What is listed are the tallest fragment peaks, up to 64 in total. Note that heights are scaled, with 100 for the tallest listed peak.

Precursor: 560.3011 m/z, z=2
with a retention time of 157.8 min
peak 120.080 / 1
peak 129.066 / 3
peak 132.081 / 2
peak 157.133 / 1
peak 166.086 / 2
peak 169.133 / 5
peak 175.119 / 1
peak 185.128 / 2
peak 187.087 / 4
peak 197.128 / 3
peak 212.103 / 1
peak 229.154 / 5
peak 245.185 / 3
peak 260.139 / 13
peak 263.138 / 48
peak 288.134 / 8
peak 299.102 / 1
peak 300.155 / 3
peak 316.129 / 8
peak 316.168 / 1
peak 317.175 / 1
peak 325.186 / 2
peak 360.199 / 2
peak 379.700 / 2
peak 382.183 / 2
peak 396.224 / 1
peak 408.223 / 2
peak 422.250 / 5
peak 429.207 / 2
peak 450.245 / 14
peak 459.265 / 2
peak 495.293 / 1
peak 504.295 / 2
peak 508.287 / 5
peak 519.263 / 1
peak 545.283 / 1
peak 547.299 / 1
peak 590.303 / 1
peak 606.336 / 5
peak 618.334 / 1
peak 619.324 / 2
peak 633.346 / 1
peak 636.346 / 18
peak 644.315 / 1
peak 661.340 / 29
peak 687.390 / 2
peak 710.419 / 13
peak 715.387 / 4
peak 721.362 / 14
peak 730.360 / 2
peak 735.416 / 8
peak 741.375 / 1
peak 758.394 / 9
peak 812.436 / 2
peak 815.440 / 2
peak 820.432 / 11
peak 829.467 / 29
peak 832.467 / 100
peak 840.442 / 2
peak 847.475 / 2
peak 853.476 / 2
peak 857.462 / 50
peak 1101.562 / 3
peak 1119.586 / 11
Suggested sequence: TWPVQAVYR - almost certain
Elemental formula: C53H78N14O13
Calculated monoisotopic mass: 1118.5873 Da
Share of listed intensity explained: 35%
Bond coverage: 5 of 8
Observed mass: 1118.588 Da
Termini: one end was not made by the enzyme
Residues the ladder does not order: T1-W2, A6-Y8
Fragment matches: y_1+ 175.119 | y_4+ 508.287 | y_5+ 636.346 | y_6+ 735.416 | y_7+ 832.467 | b_2+ 288.134 | y_5-NH3+ 619.324 | y_7-NH3+ 815.440 | y_7-NH3++ 408.223 | a_2+ 260.139 | parent+ 1119.586 | internal PVQ 325.186 | internal PVQA 396.224 | internal PVQAV 495.293

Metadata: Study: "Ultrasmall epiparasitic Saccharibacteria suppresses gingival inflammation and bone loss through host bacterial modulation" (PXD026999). organism=Schaalia odontolytica. Sample conditions: material: cell wall; medium: brain heart infusion (BHI) broth; time: 24 h growth; extract: mutanolysin-released cell wall proteins. Proteolysis: trypsin. Spectrometer: Orbitrap Fusion.